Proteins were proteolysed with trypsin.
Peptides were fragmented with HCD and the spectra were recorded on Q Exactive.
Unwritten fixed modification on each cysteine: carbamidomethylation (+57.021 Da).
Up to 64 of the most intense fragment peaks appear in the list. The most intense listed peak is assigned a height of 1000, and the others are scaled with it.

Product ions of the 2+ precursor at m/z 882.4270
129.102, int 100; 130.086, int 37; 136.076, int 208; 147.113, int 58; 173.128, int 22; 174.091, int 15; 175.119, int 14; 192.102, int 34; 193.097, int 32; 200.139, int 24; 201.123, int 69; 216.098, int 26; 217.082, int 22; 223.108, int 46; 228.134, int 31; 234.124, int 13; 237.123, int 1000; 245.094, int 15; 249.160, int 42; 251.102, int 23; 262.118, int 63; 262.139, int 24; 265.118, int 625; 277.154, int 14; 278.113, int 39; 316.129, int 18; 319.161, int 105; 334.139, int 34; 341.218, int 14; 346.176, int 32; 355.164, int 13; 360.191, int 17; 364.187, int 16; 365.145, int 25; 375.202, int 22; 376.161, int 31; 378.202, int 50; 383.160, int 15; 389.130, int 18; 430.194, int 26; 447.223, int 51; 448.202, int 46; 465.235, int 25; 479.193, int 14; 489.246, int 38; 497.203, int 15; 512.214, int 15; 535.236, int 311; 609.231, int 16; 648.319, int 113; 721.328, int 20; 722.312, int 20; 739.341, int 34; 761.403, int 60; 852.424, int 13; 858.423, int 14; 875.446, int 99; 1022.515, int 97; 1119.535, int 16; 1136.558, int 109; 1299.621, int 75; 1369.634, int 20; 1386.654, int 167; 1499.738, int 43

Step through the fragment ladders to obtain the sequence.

Precursor m/z 882.4270 at 2+ works out to 1762.839 Da neutral mass.

The y series goes from the C-terminus, and its starting value is water plus a proton (19.018):
y1 147.113: +128.095 = K
y2 262.139: +115.026 = D
y3 319.161: +57.022 = G
y4 448.202: +129.041 = E
y5 535.236: +87.034 = S
y6 648.319: +113.083 = L/I
y7 761.403: +113.084 = L/I
y8 875.446: +114.043 = N
y9 1022.515: +147.069 = F
y10 1136.558: +114.043 = N
y11 1299.621: +163.063 = Y
y12 1386.654: +87.033 = S
y13 1499.738: +113.084 = L/I
MH+ - last y ion: 264.11 = possibly T + Y (order not shown)

b ions, from the N-terminus, starting at a proton (1.007):
b2 265.118: +264.111 = possibly T + Y (order not shown)
b3 378.202: +113.084 = L/I
b4 465.235: +87.033 = S

The steps fix (264.111 Da)LSYNFNLLSEGDK, where a mass stands for residues that they leave open. Read L as L or I.

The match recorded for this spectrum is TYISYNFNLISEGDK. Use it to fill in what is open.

The gap of 264.111 is TY, calculated 264.111.
Its calculated mass is 1762.841 Da, and the precursor gives 1762.839.

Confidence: near certain
Interpreted peaks: 129.10 y1-H2O, 130.09 y1-NH3, 136.08 immonium Y, 147.11 y1, 173.13 internal-IS-CO, 200.14 internal-NL-CO, 201.12 internal-IS, 217.08 internal-SE, 223.11 internal-SY-CO, 228.13 internal-NL, 234.12 internal-NF-CO, 237.12 a2, 249.16 internal-YI-CO, 251.10 internal-SY, 262.12 internal-NF, 262.14 y2, 265.12 b2, 277.15 internal-YI, 278.11 internal-YN, 319.16 y3, 341.22 internal-NLI, 346.18 internal-YIS-H2O, 360.19 b3-H2O, 364.19 internal-YIS, 365.15 internal-SYN, 375.20 internal-FNL, 376.16 internal-NFN, 378.20 b3, 389.13 internal-SEGD, 430.19 y4-H2O, 447.22 b4-H2O, 448.20 y4, 465.24 b4, 489.25 internal-NFNL, 512.21 internal-SYNF, 535.24 y5, 648.32 y6, 761.40 y7, 858.42 y8-NH3, 875.45 y8, 1022.52 y9, 1119.54 y10-NH3, 1136.56 y10, 1299.62 y11, 1369.63 y12-NH3, 1386.65 y12, 1499.74 y13